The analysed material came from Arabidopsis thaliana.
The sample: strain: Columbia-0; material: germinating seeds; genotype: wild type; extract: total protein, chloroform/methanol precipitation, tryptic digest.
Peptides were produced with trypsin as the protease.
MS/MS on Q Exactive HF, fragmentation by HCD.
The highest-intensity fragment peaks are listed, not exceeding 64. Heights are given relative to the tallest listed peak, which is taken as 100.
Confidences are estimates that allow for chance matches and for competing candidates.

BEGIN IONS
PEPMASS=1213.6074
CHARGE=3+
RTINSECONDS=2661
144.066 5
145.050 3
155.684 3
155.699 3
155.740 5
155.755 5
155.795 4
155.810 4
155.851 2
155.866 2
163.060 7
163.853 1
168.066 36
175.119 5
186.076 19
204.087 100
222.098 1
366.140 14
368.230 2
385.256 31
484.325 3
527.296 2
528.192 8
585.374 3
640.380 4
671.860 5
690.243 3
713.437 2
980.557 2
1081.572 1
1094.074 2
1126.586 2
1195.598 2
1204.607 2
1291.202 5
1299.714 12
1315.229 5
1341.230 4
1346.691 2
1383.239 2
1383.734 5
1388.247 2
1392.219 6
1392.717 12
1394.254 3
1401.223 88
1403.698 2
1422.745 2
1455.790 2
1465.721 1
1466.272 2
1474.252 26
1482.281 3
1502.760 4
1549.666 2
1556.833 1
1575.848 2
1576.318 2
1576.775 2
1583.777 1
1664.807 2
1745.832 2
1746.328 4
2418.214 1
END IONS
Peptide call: no confident match